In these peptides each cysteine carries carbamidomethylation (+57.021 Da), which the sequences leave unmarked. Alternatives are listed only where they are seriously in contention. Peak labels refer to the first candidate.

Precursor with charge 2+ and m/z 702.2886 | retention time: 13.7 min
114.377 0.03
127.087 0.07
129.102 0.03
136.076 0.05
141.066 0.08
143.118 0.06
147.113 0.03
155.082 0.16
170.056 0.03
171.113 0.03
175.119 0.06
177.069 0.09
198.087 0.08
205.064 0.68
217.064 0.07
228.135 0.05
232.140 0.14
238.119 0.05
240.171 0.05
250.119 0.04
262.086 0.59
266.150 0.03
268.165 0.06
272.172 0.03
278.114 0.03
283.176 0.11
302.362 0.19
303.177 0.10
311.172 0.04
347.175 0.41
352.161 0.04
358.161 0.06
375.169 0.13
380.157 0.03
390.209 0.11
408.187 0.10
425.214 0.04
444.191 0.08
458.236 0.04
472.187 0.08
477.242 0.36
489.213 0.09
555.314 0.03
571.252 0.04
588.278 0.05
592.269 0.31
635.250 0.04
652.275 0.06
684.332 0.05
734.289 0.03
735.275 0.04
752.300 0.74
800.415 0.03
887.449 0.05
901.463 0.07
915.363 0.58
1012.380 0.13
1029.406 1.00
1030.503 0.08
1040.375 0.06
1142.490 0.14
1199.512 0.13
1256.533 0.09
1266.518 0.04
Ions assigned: 175.119 is y1+ +R; 232.140 is y2+ +G; 303.177 is y3+ +A; 390.209 is y4+ +S; 477.242 is y5+ +S; 592.269 is y6+ +D; 752.300 is y7+ +C; 915.363 is y8+ +Y; 1029.406 is y9+ +N; 1142.490 is y10+ +I; 1199.512 is y11+ +G; 1256.533 is y12+ +G; 205.064 is b2+ +M(ox)G; 262.086 is b3+ +G; 375.169 is b4+ +I; 489.213 is b5+ +N; 652.275 is b6+ +Y; 734.289 is y7-H2O+; 735.275 is y7-NH3+; 1012.380 is y9-NH3+; 141.066 is b2-CH4SO+; 198.087 is b3-CH4SO+; 311.172 is b4-CH4SO+; 425.214 is b5-CH4SO+; 472.187 is b5-NH3+; 588.278 is b6-CH4SO+; 635.250 is b6-NH3+; 177.069 is a2+; 347.175 is a4+; 143.118 is GI-CO internal; 171.113 is GI internal; 228.135 is IN internal; 250.119 is NY-CO internal; 278.114 is NY internal; 136.076 is imm Y
Rank 1: M(ox)GGINYCDSSAGR (99%)
Calculated monoisotopic mass: 1402.5605 Da
Precursor error: +1.5 ppm
Share of listed intensity explained: 80%
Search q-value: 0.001
Precursor neutral mass: 1402.563 Da
Order taken from the database: none

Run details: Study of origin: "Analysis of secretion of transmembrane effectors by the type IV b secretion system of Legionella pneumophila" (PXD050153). The material is from Legionella pneumophila. Proteolytic enzyme: trypsin. Data were collected with HCD fragmentation on Q Exactive.